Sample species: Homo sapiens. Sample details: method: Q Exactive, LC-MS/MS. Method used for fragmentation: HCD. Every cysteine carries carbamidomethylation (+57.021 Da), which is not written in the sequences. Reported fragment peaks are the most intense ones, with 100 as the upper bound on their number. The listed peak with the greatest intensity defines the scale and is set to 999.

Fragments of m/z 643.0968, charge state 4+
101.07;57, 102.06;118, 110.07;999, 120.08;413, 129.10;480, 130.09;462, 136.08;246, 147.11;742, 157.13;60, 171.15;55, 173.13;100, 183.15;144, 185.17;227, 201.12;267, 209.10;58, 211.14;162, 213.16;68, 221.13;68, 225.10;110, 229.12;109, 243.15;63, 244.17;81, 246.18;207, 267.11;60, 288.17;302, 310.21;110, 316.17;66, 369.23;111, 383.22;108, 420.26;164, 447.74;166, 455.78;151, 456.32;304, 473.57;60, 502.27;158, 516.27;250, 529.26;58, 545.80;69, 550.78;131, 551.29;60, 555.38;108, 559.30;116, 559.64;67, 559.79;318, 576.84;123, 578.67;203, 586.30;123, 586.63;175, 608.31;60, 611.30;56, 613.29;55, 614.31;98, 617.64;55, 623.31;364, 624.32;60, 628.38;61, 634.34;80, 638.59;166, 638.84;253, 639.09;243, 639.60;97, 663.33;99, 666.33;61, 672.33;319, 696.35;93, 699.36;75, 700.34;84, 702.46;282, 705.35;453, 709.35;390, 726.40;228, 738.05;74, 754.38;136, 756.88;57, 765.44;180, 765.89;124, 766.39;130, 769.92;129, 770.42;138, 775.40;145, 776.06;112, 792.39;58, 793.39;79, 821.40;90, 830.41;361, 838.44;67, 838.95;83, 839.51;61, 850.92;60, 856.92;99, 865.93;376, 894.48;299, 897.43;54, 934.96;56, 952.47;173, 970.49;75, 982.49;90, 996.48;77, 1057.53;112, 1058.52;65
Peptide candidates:
- SLRAISHEHSPSDLEAHFVPLVK (high, 99%)
Chemical formula: C115H181N33O34
Theoretical neutral mass: 2568.3449 Da
Precursor mass error: +5.1 ppm
Explained intensity: 75%
Bonds covered: 16 of 22
Protein: Serine/threonine-protein phosphatase 2A 65 kDa regulatory subunit A alpha isoform (PPP2R1A, P30153)
Location: 111-133
Protein's organism: Homo sapiens
Observed mass: 2568.358 Da
Order not fixed by the main ion series: S1-L2, R3-S6, S12-D13, P20-L21
Fragment annotation:
m/z 102.06: imm E
m/z 110.07: imm H
m/z 120.08: imm F
m/z 129.10: y1-H2O
m/z 130.09: y1-NH3
m/z 147.11: y1
m/z 173.13: a2
m/z 183.15: int PL-CO
m/z 185.17: int LV-CO
m/z 201.12: b2
m/z 209.10: int AH
m/z 211.14: int PL
m/z 213.16: int LV
m/z 225.10: int SH
m/z 229.12: int DL
m/z 246.18: y2
m/z 267.11: int HE
m/z 310.21: int VPL
m/z 383.22: b7++
m/z 420.26: y7++
m/z 447.74: b8++
m/z 455.78: y8++
m/z 456.32: y4
m/z 516.27: b9++
m/z 550.78: b10-H2O++
m/z 555.38: y5
m/z 559.30: y15+++
m/z 559.79: b10++
m/z 576.84: y10++
m/z 608.31: b11++
m/z 623.31: b17+++
m/z 628.38: b6
m/z 638.59: p-H2O++++
m/z 638.84: p-NH3++++
m/z 639.09: p-NH3++++ 13C
m/z 672.33: b18+++
m/z 700.34: b13-H2O++
m/z 702.46: y6
m/z 705.35: b19+++
m/z 709.35: b13++
m/z 726.40: y13++
m/z 756.88: b14-H2O++
m/z 765.44: b7
m/z 765.89: b14++
m/z 766.39: b14++ 13C
m/z 769.92: y14++
m/z 770.42: y14++ 13C
m/z 775.40: b21+++
m/z 821.40: b15-H2O++
m/z 830.41: b15++
m/z 838.44: y15++
m/z 839.51: y7
m/z 856.92: b16-H2O++
m/z 865.93: b16++
m/z 894.48: b8
m/z 1057.53: b19++